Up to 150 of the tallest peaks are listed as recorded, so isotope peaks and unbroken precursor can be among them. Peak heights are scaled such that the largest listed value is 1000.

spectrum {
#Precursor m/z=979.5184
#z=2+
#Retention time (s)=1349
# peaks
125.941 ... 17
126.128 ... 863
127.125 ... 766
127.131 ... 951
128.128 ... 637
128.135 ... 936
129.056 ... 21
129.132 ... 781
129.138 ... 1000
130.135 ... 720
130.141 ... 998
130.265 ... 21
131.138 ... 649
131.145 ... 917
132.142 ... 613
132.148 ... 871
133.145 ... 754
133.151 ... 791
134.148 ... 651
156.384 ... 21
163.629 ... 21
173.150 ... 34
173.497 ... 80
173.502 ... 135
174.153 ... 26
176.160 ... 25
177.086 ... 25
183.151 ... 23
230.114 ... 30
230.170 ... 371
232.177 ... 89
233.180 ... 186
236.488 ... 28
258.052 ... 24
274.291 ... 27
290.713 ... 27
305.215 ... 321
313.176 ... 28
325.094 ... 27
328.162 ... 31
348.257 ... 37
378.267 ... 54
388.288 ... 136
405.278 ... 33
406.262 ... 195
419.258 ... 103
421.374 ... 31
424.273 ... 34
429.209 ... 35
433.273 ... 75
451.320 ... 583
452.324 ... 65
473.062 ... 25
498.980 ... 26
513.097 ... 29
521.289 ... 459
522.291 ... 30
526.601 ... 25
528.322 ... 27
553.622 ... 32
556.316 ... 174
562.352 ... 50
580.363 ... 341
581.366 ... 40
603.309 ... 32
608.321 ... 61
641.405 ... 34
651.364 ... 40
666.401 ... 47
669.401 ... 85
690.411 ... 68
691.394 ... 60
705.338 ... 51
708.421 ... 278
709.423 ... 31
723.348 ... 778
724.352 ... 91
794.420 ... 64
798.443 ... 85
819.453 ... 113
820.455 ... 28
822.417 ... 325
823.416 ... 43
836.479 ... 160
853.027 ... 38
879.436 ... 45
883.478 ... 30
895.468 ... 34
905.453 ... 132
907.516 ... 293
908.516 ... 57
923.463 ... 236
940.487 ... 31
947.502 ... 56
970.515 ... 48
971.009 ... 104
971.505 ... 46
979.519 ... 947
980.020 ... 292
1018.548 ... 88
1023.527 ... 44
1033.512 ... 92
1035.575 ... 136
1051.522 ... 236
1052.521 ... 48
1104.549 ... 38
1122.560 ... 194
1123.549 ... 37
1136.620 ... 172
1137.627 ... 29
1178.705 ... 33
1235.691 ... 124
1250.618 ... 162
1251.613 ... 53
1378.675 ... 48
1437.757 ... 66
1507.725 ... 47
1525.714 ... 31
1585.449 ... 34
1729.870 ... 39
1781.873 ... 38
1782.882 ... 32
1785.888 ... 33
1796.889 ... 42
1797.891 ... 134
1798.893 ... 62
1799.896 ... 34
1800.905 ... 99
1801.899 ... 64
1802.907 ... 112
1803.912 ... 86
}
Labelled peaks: 451.320: y1 | 580.363: y2 | 708.421: y3 | 836.479: y4 | 907.516: y5 | 1035.575: y6 | 1136.620: y7 | 1235.691: y8 | 1437.757: y10 | 406.262: b1 | 521.289: b2 | 608.321: b3 | 723.348: b4 | 822.417: b5 | 923.463: b6 | 1051.522: b7 | 1122.560: b8 | 1250.618: b9 | 1378.675: b10 | 1507.725: b11 | 562.352: y2-H2O | 690.411: y3-H2O | 691.394: y3-NH3 | 819.453: y4-NH3 | 1018.548: y6-NH3 | 705.338: b4-H2O | 905.453: b6-H2O | 1033.512: b7-H2O | 1104.549: b8-H2O | 378.267: a1 | 794.420: a5 | 895.468: a6 | 1023.527: a7 | 970.515: p-H2O 2+ | 971.009: p-NH3 2+ | 979.519: p 2+ | 230.114: TQ internal | 328.162: QAQ internal | 429.209: TQAQ internal | 305.215: intact tag | 126.128: reporter | 127.125: reporter | 127.131: reporter | 128.128: reporter | 128.135: reporter | 129.132: reporter | 129.138: reporter | 130.135: reporter | 130.141: reporter | 131.138: reporter | 131.145: reporter | 132.142: reporter | 132.148: reporter | 133.145: reporter | 133.151: reporter | 134.148: reporter | 452.324: y1 isotope | 522.291: b2 isotope | 581.366: y2 isotope | 709.423: y3 isotope | 724.352: b4 isotope | 820.455: y4-NH3 isotope | 823.416: b5 isotope | 908.516: y5 isotope | 971.505: p-NH3 2+ isotope | 980.020: p 2+ isotope | 1052.521: b7 isotope | 1137.627: y7 isotope | 1251.613: b9 isotope
Assignment: [+304.2071]-TDSDVTQAQQEK[+304.2071]
How sure: confident
Elemental formula: C69[13C]14H138N18[15N]4O31
Explained intensity: 86%
Bond coverage: 11 of 11
Order taken from the database: none

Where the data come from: The origin of the sample is Rattus norvegicus. Recorded for this sample: material: whole brain. Protease: trypsin. How were the spectra acquired? On Orbitrap Fusion, using HCD.